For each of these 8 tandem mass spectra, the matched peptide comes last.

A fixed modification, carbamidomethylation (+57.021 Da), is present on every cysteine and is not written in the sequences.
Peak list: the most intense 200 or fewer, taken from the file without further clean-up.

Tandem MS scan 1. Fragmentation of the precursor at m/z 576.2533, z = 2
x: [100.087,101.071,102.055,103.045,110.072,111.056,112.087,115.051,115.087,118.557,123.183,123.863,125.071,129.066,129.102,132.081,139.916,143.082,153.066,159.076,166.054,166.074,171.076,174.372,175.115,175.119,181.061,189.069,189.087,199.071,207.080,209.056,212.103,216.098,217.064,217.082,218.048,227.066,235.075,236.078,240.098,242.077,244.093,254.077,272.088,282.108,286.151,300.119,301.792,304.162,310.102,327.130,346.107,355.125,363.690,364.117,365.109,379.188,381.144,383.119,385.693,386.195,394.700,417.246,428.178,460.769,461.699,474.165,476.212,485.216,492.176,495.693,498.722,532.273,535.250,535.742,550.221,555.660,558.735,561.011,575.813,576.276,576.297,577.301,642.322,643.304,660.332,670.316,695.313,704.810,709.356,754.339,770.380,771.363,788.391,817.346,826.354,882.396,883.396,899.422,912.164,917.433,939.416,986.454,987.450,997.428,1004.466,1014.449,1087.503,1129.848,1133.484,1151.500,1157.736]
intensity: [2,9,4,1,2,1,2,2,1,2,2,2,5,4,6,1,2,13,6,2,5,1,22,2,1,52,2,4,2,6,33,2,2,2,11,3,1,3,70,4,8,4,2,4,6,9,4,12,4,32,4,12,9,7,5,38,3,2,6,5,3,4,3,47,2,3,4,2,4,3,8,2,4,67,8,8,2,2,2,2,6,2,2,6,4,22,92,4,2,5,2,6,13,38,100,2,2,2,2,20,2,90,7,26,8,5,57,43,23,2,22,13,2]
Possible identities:
1. M(ox)SEQQDLER (confidence 0.99)
Peaks accounted for:
mz,ion
101.071,immonium Q
102.055,immonium E
112.087,immonium R-NH3
171.076,b2-CH4SO
175.119,y1
189.087,SE-CO internal
199.071,SE-H2O internal
207.080,a2
216.098,QD-CO internal
217.064,b2-H2O
217.082,SE internal
235.075,b2
236.078,b2 isotope
244.093,QD internal
286.151,y2-H2O
300.119,b3-CH4SO
304.162,y2
346.107,b3-H2O
364.117,b3
385.693,y6-H2O++
394.700,y6++
417.246,y3
428.178,b4-CH4SO
474.165,b4-H2O
492.176,b4
532.273,y4
642.322,y5-H2O
643.304,y5-NH3
660.332,y5
770.380,y6-H2O
771.363,y6-NH3
788.391,y6
899.422,y7-H2O
917.433,y7
986.454,y8-H2O
987.450,y8-H2O isotope
1004.466,y8
1151.500,p

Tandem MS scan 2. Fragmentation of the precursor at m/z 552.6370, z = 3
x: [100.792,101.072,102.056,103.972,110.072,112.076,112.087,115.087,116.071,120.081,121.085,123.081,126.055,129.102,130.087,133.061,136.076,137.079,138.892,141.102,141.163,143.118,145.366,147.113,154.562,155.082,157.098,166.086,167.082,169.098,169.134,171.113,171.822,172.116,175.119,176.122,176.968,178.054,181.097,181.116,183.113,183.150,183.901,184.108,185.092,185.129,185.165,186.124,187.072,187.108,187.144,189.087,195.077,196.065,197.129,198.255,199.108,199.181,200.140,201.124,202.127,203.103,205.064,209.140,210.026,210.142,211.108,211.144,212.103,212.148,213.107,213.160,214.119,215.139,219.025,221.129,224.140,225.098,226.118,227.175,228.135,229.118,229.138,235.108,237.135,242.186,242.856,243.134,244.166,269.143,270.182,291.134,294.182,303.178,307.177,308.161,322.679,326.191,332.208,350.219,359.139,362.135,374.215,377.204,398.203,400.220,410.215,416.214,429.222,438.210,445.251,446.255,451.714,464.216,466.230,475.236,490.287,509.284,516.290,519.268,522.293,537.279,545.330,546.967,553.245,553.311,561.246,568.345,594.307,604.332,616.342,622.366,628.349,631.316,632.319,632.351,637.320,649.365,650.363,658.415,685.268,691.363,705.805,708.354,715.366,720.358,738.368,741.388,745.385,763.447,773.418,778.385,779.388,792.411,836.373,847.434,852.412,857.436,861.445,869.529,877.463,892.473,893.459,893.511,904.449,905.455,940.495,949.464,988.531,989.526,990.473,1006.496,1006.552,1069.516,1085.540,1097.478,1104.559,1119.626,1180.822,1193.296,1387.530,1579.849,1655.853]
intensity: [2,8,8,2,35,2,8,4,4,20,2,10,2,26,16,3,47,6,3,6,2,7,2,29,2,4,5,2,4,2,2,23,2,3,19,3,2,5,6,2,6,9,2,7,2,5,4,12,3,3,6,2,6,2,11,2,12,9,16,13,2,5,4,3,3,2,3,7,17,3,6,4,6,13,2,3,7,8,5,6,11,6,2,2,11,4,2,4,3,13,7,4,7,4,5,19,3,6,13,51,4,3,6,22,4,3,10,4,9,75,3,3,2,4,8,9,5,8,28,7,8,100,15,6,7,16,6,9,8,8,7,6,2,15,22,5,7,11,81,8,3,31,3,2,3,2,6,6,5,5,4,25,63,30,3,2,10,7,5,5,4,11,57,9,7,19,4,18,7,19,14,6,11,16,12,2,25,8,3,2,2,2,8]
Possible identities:
1. HSNVVILTTSNITEK (confidence 0.99)
Peaks accounted for:
mz,ion
102.056,immonium E
110.072,immonium H
129.102,y1-H2O
130.087,y1-NH3
147.113,y1
225.098,b2
237.135,y4-NH3++
269.143,b5++
377.204,y3
400.220,SNVV internal
410.215,a4
416.214,TSNI internal
438.210,b4
490.287,y4
509.284,a5
519.268,b5-H2O
537.279,b5
546.967,p-NH3+++
604.332,y5
622.366,a6
632.351,b6-H2O
650.363,b6
691.363,y6
763.447,b7
792.411,y7
893.459,y8
988.531,y9-H2O
1006.552,y9
1119.626,y10

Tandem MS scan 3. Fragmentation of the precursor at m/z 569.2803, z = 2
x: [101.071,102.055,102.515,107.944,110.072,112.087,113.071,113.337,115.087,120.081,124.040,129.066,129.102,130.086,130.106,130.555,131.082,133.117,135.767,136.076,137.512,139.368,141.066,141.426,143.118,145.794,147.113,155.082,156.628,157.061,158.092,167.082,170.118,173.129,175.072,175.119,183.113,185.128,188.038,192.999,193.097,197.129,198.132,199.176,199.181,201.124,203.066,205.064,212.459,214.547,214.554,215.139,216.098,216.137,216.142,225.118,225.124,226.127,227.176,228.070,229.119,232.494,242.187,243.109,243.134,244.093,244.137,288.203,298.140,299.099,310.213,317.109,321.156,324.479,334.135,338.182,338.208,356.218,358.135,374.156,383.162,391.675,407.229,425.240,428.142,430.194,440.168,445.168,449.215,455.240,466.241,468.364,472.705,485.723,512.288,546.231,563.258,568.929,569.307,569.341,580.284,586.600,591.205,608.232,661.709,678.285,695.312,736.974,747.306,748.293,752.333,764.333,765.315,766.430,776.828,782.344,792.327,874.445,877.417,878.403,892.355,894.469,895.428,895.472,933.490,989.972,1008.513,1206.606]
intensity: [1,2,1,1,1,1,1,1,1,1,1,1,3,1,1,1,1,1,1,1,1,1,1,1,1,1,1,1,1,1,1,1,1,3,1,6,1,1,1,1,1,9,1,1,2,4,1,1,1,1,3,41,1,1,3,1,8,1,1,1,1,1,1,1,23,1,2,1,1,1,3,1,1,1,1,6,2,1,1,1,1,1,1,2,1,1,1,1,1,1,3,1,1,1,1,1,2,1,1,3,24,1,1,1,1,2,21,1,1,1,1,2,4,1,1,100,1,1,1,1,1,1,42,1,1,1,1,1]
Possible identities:
1. ELISDNQYR (confidence 0.99)
Peaks accounted for:
mz,ion
101.071,immonium Q
102.055,a1
112.087,immonium R-NH3
136.076,immonium Y
158.092,y1-NH3
173.129,IS-CO internal
175.072,SD-CO internal
175.119,y1
183.113,IS-H2O internal
199.181,LI-CO internal
201.124,IS internal
203.066,SD internal
215.139,a2
216.142,a2 isotope
225.124,b2-H2O
226.127,b2-H2O isotope
227.176,LI internal
243.109,NQ internal
243.134,b2
244.137,b2 isotope
299.099,SDN-H2O internal
317.109,SDN internal
321.156,y2-NH3
338.182,y2
338.208,b3-H2O
356.218,b3
358.135,DNQ internal
383.162,y6-NH3++
391.675,y6++
425.240,b4-H2O
430.194,ISDN internal
445.168,SDNQ internal
449.215,y3-NH3
466.241,y3
563.258,y4-NH3
580.284,y4
678.285,y5-NH3
695.312,y5
764.333,y6-H2O
765.315,y6-NH3
782.344,y6
877.417,y7-H2O
878.403,y7-NH3
895.428,y7
1008.513,y8

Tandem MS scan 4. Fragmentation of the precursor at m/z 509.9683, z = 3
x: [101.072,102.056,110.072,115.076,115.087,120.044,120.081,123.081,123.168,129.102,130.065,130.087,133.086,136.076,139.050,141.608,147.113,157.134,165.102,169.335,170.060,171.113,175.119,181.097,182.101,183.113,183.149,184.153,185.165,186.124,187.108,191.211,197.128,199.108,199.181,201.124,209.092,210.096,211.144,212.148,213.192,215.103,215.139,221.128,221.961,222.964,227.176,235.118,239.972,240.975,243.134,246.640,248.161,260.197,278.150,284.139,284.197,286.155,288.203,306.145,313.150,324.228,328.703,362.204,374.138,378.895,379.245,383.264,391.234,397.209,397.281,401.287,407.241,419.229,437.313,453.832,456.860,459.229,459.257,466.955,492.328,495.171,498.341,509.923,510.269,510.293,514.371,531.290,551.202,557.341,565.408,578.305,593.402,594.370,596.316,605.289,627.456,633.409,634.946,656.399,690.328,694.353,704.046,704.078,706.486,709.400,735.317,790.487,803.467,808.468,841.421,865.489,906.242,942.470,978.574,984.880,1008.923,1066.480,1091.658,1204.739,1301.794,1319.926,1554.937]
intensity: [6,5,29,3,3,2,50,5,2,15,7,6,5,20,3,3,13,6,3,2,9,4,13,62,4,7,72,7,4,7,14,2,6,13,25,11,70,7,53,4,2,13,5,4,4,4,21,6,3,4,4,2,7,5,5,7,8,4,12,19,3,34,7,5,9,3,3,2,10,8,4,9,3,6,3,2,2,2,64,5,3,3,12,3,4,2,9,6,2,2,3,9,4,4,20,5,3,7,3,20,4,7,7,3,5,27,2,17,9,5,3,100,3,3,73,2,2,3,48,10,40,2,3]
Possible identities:
1. EPPLLLGVLHPNTK (confidence 0.99)
Peaks accounted for:
mz,ion
102.056,a1
110.072,immonium H
129.102,y1-H2O
130.087,y1-NH3
147.113,y1
171.113,LG internal
183.149,PL-CO internal
184.153,PL-CO internal isotope
199.108,a2
199.181,LL-CO internal
209.092,b2-H2O
210.096,b2-H2O isotope
211.144,PL internal
212.148,PL internal isotope
221.128,y4-H2O++
227.176,LL internal
235.118,HP internal
248.161,y2
284.197,LLG internal
306.145,b3-H2O
313.150,PNT internal
324.228,PLL internal
362.204,y3
383.264,LLGV internal
397.281,LLLG internal
407.241,GVLH internal
419.229,b4-H2O
437.313,PLLL internal
459.257,y4
466.955,y13+++
578.305,y5-H2O
593.402,PLLLGV internal
596.316,y5
709.400,y6
808.468,y7
865.489,y8
978.574,y9
1091.658,y10
1204.739,y11
1301.794,y12

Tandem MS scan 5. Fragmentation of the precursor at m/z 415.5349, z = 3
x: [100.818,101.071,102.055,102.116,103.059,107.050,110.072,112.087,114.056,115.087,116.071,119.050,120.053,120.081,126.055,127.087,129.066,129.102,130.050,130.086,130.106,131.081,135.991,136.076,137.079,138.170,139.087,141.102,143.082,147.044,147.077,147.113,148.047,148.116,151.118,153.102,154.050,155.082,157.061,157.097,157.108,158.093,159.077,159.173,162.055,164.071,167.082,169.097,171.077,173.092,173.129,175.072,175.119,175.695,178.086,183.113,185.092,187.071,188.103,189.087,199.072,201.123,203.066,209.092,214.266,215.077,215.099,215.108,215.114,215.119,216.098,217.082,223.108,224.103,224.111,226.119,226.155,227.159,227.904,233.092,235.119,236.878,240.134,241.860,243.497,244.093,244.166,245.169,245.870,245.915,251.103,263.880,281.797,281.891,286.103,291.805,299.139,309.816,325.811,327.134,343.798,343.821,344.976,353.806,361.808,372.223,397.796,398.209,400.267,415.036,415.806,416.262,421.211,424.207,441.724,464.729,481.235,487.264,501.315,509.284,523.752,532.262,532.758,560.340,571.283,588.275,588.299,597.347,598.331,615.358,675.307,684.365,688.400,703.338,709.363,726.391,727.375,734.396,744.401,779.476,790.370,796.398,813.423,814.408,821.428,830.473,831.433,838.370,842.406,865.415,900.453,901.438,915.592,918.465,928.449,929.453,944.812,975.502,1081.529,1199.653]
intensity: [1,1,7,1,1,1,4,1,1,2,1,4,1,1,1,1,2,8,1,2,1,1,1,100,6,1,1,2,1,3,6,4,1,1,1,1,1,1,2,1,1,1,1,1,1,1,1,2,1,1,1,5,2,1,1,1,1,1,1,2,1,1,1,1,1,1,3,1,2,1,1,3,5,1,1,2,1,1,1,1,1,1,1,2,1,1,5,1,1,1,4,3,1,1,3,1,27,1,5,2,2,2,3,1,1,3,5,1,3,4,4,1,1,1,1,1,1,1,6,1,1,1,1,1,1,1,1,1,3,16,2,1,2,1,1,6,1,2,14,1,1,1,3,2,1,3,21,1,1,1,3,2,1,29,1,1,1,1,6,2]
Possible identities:
1. YYSSENTRPK (confidence 0.99)
Peaks accounted for:
mz,ion
102.055,immonium E
103.059,immonium E isotope
112.087,immonium R-NH3
129.102,y1-H2O
130.086,y1-NH3
130.106,y1-H2O isotope
136.076,immonium Y
137.079,immonium Y isotope
147.077,SS-CO internal
147.113,y1
148.116,y1 isotope
157.061,SS-H2O internal
175.072,SS internal
188.103,NT-CO internal
189.087,SE-CO internal
199.072,SE-H2O internal
216.098,NT internal
217.082,SE internal
223.108,YS-CO internal
224.111,YS-CO internal isotope
226.155,y2-H2O
227.159,y2-H2O isotope
233.092,YS-H2O internal
244.093,EN internal
244.166,y2
245.169,y2 isotope
251.103,YS internal
299.139,a2
327.134,b2
400.267,y3
501.315,y4
532.262,y9-H2O++
597.347,y5-H2O
598.331,y5-NH3
615.358,y5
726.391,y6-H2O
727.375,y6-NH3
744.401,y6
813.423,y7-H2O
814.408,y7-NH3
831.433,y7
900.453,y8-H2O
901.438,y8-NH3
918.465,y8
1081.529,y9

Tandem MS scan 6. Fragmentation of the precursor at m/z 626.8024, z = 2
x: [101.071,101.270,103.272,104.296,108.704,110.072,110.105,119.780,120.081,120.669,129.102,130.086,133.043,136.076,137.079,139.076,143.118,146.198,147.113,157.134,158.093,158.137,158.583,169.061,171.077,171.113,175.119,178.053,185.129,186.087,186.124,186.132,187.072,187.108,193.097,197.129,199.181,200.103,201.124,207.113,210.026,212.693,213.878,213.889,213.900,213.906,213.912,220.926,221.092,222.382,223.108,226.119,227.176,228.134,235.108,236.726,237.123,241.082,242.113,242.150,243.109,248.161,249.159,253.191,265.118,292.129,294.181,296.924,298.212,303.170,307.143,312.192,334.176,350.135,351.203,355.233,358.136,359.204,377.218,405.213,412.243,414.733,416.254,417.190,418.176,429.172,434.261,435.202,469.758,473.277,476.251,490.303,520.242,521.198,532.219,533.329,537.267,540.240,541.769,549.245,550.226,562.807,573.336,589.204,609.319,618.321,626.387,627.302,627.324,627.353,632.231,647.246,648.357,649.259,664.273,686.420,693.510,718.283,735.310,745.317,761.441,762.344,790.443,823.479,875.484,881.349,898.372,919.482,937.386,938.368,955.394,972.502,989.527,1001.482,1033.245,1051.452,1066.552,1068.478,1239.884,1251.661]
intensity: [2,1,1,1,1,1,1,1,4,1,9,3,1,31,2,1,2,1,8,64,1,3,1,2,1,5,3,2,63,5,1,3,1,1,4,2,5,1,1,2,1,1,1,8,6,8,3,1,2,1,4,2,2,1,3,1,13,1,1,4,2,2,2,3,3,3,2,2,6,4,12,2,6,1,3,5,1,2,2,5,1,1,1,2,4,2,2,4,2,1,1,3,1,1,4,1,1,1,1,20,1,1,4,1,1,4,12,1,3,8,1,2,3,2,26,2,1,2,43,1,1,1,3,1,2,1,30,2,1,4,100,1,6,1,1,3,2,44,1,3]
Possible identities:
1. ALLGYADNQCK (confidence 0.99)
Peaks accounted for:
mz,ion
101.071,immonium Q
129.102,y1-H2O
130.086,y1-NH3
133.043,immonium C(cam)
136.076,immonium Y
137.079,immonium Y isotope
143.118,LG-CO internal
147.113,y1
157.134,a2
158.137,a2 isotope
171.113,LG internal
185.129,b2
186.132,b2 isotope
187.072,AD internal
193.097,GY-CO internal
199.181,LL-CO internal
207.113,YA-CO internal
221.092,GY internal
227.176,LL internal
235.108,YA internal
243.109,NQ internal
292.129,GYA internal
298.212,b3
307.143,y2
334.176,LGY internal
350.135,YAD internal
355.233,b4
358.136,DNQ internal
405.213,LGYA internal
417.190,y3-H2O
418.176,y3-NH3
429.172,ADNQ internal
435.202,y3
532.219,y4-NH3
549.245,y4
647.246,y5-NH3
664.273,y5
718.283,y6-NH3
735.310,y6
881.349,y7-NH3
898.372,y7
937.386,y8-H2O
938.368,y8-NH3
955.394,y8
1051.452,y9-NH3
1068.478,y9

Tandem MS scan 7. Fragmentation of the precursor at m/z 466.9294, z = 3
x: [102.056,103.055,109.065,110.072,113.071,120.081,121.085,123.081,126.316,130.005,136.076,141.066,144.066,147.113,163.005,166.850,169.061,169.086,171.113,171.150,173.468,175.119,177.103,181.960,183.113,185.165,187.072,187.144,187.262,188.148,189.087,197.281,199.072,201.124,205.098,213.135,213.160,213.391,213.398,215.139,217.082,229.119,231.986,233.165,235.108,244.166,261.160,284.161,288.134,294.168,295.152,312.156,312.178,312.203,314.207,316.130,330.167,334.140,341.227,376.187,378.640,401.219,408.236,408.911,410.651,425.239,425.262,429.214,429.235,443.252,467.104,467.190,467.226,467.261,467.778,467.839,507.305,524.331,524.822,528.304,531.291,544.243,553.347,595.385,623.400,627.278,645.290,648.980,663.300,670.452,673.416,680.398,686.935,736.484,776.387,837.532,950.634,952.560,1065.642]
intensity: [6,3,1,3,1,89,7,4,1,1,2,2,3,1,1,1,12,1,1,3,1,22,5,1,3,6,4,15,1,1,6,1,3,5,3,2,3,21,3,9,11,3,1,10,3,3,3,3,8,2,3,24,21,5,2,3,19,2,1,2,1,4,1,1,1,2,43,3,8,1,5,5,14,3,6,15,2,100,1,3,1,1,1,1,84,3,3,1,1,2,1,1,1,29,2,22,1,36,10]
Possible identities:
1. EGFLDTLVVLHR (confidence 0.99)
Peaks accounted for:
mz,ion
102.056,a1
110.072,immonium H
120.081,immonium F
121.085,immonium F isotope
169.061,b2-H2O
175.119,y1
177.103,GF-CO internal
185.165,LV-CO internal
187.072,b2
187.144,TL-CO internal
188.148,TL-CO internal isotope
189.087,DT-CO internal
199.072,DT-H2O internal
201.124,LD-CO internal
205.098,GF internal
213.135,y3++
213.160,LV internal
215.139,TL internal
217.082,DT internal
229.119,LD internal
233.165,FL-CO internal
261.160,FL internal
294.168,y2-H2O
295.152,y2-NH3
312.156,LDT-H2O internal
312.178,y2
312.203,y5++
314.207,TLV internal
316.130,b3-H2O
330.167,LDT internal
334.140,b3
376.187,FLD internal
408.236,y3-NH3
425.262,y3
429.214,b4-H2O
429.235,DTLV internal
443.252,LDTL internal
507.305,y4-NH3
524.331,y4
544.243,b5-H2O
623.400,y5
645.290,b6-H2O
663.300,b6
736.484,y6
776.387,b7
837.532,y7
952.560,y8
1065.642,y9

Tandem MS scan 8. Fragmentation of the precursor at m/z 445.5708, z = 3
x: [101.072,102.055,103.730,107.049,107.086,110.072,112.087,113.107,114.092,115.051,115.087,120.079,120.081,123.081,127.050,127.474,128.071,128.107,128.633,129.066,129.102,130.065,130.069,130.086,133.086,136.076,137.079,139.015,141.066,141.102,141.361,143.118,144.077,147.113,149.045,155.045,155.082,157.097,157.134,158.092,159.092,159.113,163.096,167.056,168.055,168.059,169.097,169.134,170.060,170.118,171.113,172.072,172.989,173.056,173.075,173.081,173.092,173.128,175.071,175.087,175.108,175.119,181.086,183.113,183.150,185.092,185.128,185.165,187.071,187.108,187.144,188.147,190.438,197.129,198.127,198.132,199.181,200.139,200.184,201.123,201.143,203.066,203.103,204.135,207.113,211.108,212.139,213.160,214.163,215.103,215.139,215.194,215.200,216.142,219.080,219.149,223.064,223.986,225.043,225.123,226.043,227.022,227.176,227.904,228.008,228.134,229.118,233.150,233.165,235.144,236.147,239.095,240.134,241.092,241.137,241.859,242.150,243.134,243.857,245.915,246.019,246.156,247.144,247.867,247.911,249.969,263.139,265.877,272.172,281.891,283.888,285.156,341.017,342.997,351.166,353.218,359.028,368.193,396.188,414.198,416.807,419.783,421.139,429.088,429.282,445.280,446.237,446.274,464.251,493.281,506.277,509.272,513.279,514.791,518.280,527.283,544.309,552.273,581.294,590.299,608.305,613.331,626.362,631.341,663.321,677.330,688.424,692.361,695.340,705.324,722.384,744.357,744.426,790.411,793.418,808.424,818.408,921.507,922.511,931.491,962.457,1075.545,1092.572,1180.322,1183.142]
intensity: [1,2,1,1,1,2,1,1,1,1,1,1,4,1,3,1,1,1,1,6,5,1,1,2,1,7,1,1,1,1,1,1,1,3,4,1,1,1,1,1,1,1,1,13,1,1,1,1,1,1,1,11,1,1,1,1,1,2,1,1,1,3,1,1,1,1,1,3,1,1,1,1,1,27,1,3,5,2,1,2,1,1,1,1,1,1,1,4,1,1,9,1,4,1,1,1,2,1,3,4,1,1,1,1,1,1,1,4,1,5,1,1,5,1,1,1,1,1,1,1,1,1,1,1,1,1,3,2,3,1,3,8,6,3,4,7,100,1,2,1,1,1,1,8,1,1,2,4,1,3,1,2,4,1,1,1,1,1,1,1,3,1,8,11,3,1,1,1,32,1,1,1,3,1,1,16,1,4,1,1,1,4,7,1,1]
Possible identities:
1. EIGNIISDAM(ox)KK (confidence 0.99)
Peaks accounted for:
mz,ion
102.055,a1
129.102,y1-H2O
130.086,y1-NH3
147.113,y1
215.139,a2
216.142,a2 isotope
225.123,b2-H2O
243.134,b2
247.144,y4++
285.156,IGN internal
396.188,b4-H2O
414.198,b4
421.139,SDAM(ox) internal
429.282,y4-CH4SO
493.281,y4
509.272,b5-H2O
518.280,y9++
527.283,b5
544.309,y5-CH4SO
590.299,y5-H2O
608.305,y5
631.341,y6-CH4SO
677.330,y6-H2O
695.340,y6
744.426,y7-CH4SO
790.411,y7-H2O
808.424,y7
921.507,y8
922.511,y8 isotope
1075.545,y10-NH3
1092.572,y10

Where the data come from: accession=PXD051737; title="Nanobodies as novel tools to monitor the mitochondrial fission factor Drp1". Sample source (organism): Homo sapiens. Proteins were cut into peptides with trypsin. The experiment used Q Exactive HF as its mass spectrometer. Processing: isotope clusters collapsed and converted to charge 1; other peaks left as measured.